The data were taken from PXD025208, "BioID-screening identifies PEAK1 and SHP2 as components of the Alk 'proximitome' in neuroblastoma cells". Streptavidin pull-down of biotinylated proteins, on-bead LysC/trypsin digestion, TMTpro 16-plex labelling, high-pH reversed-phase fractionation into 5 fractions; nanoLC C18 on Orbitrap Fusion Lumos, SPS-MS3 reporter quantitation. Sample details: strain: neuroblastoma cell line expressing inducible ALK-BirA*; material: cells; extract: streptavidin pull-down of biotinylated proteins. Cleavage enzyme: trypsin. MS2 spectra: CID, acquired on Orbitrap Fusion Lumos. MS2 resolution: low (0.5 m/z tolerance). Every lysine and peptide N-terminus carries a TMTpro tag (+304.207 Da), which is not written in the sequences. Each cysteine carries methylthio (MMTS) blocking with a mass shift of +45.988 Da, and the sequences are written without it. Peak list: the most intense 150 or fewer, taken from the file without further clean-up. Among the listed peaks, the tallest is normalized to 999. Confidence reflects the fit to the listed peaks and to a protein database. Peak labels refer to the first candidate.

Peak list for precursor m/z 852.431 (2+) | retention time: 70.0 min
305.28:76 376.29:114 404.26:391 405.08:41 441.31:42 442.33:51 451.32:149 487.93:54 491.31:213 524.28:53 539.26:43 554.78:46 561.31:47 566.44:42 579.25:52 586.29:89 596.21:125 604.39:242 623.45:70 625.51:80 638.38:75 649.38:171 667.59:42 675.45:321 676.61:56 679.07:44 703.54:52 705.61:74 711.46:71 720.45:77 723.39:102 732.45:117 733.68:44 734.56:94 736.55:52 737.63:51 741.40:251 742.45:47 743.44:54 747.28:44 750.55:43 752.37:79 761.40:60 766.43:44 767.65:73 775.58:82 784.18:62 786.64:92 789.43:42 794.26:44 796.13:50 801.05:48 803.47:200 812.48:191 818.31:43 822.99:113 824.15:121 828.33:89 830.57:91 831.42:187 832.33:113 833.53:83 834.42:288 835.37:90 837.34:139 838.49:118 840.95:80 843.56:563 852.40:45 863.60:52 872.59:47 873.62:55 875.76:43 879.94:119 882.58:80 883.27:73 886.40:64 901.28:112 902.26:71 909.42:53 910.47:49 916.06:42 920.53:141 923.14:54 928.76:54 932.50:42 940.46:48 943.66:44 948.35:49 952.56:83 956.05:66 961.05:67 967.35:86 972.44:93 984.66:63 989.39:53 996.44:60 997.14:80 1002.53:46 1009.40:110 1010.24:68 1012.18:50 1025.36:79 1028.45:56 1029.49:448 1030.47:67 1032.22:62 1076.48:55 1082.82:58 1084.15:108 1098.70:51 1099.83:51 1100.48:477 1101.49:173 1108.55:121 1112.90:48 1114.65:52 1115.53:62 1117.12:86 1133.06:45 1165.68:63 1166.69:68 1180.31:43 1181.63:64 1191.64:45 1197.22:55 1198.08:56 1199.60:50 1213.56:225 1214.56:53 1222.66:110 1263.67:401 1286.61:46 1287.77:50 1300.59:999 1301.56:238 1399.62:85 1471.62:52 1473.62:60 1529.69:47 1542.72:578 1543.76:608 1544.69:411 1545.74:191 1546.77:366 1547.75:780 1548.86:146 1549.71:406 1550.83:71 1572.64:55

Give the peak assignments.
- 539.26: y(5)
- 596.21: y(6) +G
- 752.37: y(8) +GV
- 901.28: y(9) +C
- 451.32: y(9)++
- 972.44: y(10) +A
- 1029.49: y(11) +G
- 1100.48: y(12) +A
- 1213.56: y(13) +L
- 1300.59: y(14) +S
- 404.26: b(1) +V
- 491.31: b(2) +S
- 604.39: b(3) +L
- 675.45: b(4) +A
- 732.45: b(5) +G
- 803.47: b(6) +A
- 952.56: b(7) +C
- 1009.40: b(8) +G
- 1108.55: b(9) +V
- 1165.68: b(10) +G
- 1222.66: b(11) +G
- 1529.69: b(14) +YGS
- 579.25: y(6)-NH3
- 376.29: a(1)
- 775.58: a(6)
- 843.56: prec-H2O++
- 405.08: b(1) M+1
- 676.61: b(4) M+1
- 902.26: y(9) M+1
- 1010.24: b(8) M+1
- 1030.47: y(11) M+1
- 1101.49: y(12) M+1
- 1214.56: y(13) M+1
- 1301.56: y(14) M+1

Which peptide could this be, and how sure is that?
VSLAGACGVGGYGSR [secure, 99%]

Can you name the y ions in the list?
y5, y6, y8, y9, y10, y11, y12, y13 and y14.